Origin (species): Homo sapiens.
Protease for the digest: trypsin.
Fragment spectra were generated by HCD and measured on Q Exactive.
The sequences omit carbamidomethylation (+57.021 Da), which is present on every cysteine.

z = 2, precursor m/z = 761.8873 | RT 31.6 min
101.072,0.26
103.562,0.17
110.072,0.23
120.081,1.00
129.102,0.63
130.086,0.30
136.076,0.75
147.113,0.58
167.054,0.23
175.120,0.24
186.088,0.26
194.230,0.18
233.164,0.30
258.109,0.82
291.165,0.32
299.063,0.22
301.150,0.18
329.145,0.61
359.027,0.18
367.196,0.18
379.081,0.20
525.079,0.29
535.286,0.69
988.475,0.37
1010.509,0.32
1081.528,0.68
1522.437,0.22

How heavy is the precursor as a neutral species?
In daltons, 1521.760, from (m/z − 1.00728) × 2.

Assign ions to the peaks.
147.113 (y1) | 291.165 (y3) | 535.286 (y5) | 1010.509 (y9) | 1081.528 (y10) | 258.109 (b3) | 329.145 (b4) | 988.475 (b10) | 129.102 (y1-H2O) | 130.086 (y1-NH3) | 301.150 (a4) | 120.081 (F immonium)

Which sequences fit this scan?
AEGAIAGFRDPFSGK
Confidence: 99%